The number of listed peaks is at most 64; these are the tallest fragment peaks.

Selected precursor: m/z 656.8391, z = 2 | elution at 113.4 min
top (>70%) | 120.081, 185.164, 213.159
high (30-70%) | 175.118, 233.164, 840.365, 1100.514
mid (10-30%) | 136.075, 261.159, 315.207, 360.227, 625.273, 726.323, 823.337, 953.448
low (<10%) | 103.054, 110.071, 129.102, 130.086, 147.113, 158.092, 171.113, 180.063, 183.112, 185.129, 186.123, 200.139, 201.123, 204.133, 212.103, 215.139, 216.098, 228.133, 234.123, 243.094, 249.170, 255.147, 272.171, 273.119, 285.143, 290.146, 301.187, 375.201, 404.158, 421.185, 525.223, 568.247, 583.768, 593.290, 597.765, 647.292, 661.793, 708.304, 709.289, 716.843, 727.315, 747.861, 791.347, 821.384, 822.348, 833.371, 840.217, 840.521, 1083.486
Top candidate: VIFINTGFMDR, firm
PTMs: none
Monoisotopic mass: 1311.6645 Da
Matched intensity: 77%
Bonds covered: 8 of 10
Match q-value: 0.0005
Residues the ladder does not order: V1-I2, G7-F8
Fragment assignments: 185.164 -> a2, 120.081 -> F immonium, 213.159 -> b2, 840.365 -> y7, 233.164 -> internal IF-28, 1100.514 -> y9, 175.118 -> y1, 953.448 -> y8, 360.227 -> b3, 625.273 -> y5, 261.159 -> internal IF, 823.337 -> y7-17, 726.323 -> y6, 822.348 -> y7-18, 216.098 -> internal NT, 228.133 -> internal IN, 273.119 -> y2-17, 1083.486 -> y9-17, 421.185 -> y3, 404.158 -> y3-17, 375.201 -> internal FIN, 158.092 -> y1-17, 709.289 -> y6-17, 290.146 -> y2, 200.139 -> internal IN-28

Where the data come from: Peptides were produced with trypsin as the protease. Run on Q Exactive, fragmented with HCD.